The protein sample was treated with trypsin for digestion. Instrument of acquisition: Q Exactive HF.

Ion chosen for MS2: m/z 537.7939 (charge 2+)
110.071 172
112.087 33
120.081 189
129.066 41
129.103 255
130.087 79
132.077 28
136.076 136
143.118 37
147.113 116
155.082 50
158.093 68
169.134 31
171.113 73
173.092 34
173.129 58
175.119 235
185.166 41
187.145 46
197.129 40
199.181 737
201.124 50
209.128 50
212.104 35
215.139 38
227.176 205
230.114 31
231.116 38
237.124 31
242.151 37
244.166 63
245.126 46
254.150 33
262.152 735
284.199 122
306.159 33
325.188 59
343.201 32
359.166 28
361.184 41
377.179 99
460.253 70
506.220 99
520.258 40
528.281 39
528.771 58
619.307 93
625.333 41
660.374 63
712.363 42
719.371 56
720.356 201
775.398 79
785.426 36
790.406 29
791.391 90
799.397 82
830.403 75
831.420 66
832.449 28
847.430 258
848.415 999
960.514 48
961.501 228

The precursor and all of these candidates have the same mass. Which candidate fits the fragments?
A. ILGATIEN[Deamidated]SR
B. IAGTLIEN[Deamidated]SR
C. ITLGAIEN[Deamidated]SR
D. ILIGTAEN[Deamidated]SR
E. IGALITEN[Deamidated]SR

A, peptide ILGATIEN[Deamidated]SR.

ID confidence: 0.99
Marked peaks: {"848.415": "y8", "199.181": "a2", "262.152": "y2", "175.119": "y1", "961.501": "y9", "227.176": "b2", "720.356": "y6", "284.199": "b3", "377.179": "y3", "506.220": "y4", "619.307": "y5", "791.391": "y7", "830.403": "y8-H2O", "171.113": "internal-LG", "158.093": "y1-NH3", "155.082": "internal-AT-H2O", "187.145": "internal-TI-CO", "245.126": "y2-NH3", "129.066": "internal-GA", "197.129": "internal-TI-H2O", "215.139": "internal-TI", "242.151": "internal-LGA", "143.118": "internal-LG-CO", "212.104": "internal-GAT-H2O", "173.092": "internal-AT", "112.087": "Imm-R-NH3", "343.201": "internal-LGAT", "230.114": "internal-GAT", "359.166": "y3-H2O"}